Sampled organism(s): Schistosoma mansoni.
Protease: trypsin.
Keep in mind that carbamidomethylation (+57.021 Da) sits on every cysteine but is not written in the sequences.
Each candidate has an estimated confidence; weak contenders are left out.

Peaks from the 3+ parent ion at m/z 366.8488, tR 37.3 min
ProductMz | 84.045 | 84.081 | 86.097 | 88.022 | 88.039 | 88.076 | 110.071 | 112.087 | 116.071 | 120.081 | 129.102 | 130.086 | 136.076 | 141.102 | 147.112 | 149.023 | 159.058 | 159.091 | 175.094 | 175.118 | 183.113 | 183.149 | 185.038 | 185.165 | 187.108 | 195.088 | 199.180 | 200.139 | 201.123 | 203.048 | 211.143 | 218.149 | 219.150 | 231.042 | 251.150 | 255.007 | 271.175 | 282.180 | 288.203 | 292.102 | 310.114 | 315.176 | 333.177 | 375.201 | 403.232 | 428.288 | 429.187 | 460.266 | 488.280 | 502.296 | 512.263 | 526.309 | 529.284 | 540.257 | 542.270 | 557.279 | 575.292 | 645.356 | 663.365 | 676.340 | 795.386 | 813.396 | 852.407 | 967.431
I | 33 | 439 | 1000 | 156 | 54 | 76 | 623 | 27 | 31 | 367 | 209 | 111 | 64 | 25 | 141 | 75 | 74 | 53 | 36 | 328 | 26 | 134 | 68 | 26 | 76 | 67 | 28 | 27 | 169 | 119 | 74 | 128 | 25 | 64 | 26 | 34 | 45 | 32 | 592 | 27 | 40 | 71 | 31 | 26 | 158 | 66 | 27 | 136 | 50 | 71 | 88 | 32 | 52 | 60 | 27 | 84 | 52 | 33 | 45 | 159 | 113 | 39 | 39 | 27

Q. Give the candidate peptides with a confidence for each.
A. {"LDGHTDWVR": "99%"}

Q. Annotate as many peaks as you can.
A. y1 +R at 175.118; y3 +WV at 460.266; y4 +D at 575.292; y5 +T at 676.340; y6 +H at 813.396; y4-18 at 557.279; y6-18 at 795.386; y7-18 at 852.407; y8-18 at 967.431; a2 at 201.123; internal DGH at 310.114; imm(L/I) at 86.097; imm(D) at 88.039; imm(H) at 110.071; imm(R-17) at 112.087; imm(W) at 159.091

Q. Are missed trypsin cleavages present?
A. It has none.